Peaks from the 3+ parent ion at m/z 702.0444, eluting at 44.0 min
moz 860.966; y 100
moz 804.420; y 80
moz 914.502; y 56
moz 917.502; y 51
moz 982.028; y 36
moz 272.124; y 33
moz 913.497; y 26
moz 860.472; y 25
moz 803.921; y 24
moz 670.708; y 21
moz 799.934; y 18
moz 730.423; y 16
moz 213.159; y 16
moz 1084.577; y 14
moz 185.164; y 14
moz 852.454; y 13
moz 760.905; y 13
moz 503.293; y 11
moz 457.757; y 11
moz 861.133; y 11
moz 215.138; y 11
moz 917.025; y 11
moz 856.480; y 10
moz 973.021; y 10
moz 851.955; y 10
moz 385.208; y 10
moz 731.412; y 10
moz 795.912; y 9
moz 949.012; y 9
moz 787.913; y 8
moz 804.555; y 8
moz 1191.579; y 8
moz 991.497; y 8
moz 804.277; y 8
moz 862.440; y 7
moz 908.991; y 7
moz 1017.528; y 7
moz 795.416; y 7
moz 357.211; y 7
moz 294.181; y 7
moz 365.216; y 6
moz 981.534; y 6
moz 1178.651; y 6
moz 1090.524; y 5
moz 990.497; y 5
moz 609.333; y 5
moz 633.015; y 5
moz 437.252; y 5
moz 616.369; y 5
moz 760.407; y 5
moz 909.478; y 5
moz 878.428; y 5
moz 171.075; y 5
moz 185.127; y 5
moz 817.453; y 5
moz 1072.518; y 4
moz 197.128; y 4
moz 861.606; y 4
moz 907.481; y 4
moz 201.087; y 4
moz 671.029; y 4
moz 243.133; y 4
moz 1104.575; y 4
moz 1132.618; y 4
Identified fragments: y2+ = 294.181, y6+ = 730.423, y12++ = 760.407, y13++ = 803.921, y14++ = 860.472, y16++ = 981.534, b3+ = 272.124, b4+ = 385.208, y13-NH3++ = 795.416, y14-NH3++ = 851.955, y16-NH3++ = 973.021, b9-H2O+ = 909.478, a4+ = 357.211, y13-NH3++ isotope = 795.912, y14-NH3++ isotope = 852.454
Sequence: AAEILSDNIYRQPPNKFK, probability 90%
PTMs: none | Chemical formula: C95H150N26O28 | Monoisotopic mass: 2103.1113 Da | Precursor error: +0.0 ppm | From protein: Nebulin (Neb, A0A571BF58) | Taxon: Mus musculus | Neutral mass: 2103.111 Da | Order not fixed by the main ion series: D7-Q12, P13-K16, F17-K18

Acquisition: Sample from Mus musculus. Sample details: material: tibialis anterior muscle (pooled); extract: diGly (K-ε-GG) ubiquitin remnant peptide enrichment. Proteins were proteolysed with trypsin. Instrument: Orbitrap Fusion Lumos, HCD.